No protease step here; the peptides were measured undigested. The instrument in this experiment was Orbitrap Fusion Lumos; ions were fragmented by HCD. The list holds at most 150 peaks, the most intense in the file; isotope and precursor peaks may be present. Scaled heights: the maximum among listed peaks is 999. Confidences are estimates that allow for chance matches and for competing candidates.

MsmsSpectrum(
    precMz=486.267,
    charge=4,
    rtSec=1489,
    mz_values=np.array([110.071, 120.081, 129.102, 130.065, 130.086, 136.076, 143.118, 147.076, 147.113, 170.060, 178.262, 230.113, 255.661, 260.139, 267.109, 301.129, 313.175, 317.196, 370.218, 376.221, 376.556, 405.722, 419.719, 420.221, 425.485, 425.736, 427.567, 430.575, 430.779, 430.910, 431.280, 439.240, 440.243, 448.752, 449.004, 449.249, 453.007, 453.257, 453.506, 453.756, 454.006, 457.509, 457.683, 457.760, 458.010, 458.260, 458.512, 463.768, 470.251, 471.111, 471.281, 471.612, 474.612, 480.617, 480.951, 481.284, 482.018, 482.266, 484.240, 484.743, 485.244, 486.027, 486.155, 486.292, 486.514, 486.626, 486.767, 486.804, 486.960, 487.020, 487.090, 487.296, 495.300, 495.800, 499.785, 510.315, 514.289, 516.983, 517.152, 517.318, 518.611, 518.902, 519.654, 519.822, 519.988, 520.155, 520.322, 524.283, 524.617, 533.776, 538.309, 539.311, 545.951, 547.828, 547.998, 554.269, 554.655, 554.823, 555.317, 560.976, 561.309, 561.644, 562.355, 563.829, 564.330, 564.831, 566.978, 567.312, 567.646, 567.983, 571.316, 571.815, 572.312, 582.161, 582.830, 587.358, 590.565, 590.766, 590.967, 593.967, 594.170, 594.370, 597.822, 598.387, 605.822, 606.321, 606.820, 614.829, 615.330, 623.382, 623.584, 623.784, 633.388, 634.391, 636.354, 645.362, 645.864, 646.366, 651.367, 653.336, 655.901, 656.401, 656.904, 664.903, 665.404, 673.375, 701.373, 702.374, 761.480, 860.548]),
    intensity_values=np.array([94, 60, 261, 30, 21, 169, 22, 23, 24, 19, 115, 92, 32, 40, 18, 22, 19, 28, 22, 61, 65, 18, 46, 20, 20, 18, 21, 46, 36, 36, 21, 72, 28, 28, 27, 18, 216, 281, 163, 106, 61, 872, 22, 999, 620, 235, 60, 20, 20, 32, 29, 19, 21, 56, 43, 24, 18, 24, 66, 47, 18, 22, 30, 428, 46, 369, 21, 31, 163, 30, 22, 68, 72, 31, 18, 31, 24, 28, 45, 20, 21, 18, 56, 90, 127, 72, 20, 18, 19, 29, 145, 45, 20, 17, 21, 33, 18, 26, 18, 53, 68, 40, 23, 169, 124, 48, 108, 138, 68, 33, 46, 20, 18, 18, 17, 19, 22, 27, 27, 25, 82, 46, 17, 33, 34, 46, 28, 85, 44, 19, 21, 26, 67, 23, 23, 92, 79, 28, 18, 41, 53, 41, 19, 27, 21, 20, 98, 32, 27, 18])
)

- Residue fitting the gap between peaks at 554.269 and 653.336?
  Difference 99.067, in line with valine (V) (residue mass 99.068).

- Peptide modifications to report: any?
  No modifications to list.

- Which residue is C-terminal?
  Lysine, i.e. K.

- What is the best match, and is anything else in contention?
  {"DPRGAGVYHEVKAMRKK": "99%"}

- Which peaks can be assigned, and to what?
  110.071 [H immonium], 129.102 [y1-H2O], 130.086 [y1-NH3], 136.076 [Y immonium], 147.113 [y1], 317.196 [y5(2+)], 376.221 [y9(3+)], 376.556 [y9(3+) M+1], 430.575 [y10(3+)], 430.779 [y7(2+)], 430.910 [y10(3+) M+1], 431.280 [y7(2+) M+1], 457.509 [y16(4+)], 457.760 [y16(4+) M+1], 458.010 [y16(4+) M+2], 458.260 [y16(4+) M+3], 495.300 [y8(2+)], 495.800 [y8(2+) M+1], 554.269 [b6], 554.823 [y9-H2O(2+)], 555.317 [y9-NH3(2+)], 562.355 [y4], 563.829 [y9(2+)], 564.330 [y9(2+) M+1], 564.831 [y9(2+) M+2], 633.388 [y5], 634.391 [y5 M+1], 636.354 [y10-H2O(2+)], 645.362 [y10(2+)], 645.864 [y10(2+) M+1], 646.366 [y10(2+) M+2], 653.336 [b7], 761.480 [y6], 860.548 [y7]